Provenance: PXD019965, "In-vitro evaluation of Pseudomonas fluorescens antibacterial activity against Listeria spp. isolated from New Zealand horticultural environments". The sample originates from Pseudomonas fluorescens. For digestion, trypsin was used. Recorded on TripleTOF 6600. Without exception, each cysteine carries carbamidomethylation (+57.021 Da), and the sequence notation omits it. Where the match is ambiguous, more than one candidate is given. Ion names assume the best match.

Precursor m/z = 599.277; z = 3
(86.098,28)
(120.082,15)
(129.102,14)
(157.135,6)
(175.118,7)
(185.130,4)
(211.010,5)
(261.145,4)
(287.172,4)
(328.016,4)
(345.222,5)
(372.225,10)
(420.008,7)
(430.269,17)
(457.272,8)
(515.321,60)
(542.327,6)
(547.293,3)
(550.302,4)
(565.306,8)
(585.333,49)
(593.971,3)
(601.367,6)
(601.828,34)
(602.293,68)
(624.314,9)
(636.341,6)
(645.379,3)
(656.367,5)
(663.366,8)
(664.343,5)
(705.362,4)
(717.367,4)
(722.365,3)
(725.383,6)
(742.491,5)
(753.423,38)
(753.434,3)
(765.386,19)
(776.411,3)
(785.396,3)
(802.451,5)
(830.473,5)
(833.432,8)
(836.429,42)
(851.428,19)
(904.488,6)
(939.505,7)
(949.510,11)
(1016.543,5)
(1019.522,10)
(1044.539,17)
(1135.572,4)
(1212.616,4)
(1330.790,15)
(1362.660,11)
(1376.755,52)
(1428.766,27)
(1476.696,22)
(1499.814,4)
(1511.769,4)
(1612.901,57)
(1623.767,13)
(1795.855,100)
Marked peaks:
- 904.488: y9
- 1019.522: y10
- 624.314: y12++
- 1362.660: y13
- 1476.696: y14
- 1623.767: y15
- 129.102: y1-H2O
- 86.098: imm(L/I)
- 120.082: imm(F)
Candidate: GDFNDDIDAGMKAGIEK
Assignment confidence: 90%
Runners-up: none
Molecular formula: C75H118N20O29S; Calculated mass: 1794.8094 Da; Share of listed intensity explained: 13%; Bond coverage: 6 of 16; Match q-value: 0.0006; Source protein: ATP synthase subunit alpha (atpA, C3K1E8); Measured neutral mass: 1794.809 Da